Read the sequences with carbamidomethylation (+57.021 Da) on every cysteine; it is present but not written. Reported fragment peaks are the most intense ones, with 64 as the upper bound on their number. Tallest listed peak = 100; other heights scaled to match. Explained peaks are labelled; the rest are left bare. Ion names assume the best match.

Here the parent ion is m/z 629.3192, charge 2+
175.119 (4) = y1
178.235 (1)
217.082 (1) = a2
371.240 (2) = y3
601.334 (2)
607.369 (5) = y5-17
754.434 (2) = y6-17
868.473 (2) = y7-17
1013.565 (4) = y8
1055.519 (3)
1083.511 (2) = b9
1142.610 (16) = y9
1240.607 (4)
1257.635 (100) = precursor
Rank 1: DEQNFPRPVR
Chance of being right: 90%
Lower-ranked matches: none
PTMs: none | Formula: C54H84N18O17 | Error: -1.9 ppm | Cleavages seen: 4 of 9 | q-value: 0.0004 | From protein: ATP synthase subunit b (LOC113502221, A0A7E5WGH6) | Precursor neutral mass: 1256.624 Da | Order not fixed by the main ion series: Q3-R7, P8-V9

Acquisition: Organisms in this study: Spodoptera frugiperda and Trichoplusia ni. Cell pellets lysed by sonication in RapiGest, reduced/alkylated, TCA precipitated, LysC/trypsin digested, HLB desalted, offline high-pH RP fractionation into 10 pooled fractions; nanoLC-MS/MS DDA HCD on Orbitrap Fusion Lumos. Sample details: strain: High Five; material: cells; extract: tryptic peptides, high pH reversed-phase prefractionated; method: MaxQuant Andromeda peak list, HCD FTMS. For digestion, trypsin was used. Fragment m/z values are singly charged equivalents where a charge could be assigned, and as recorded otherwise.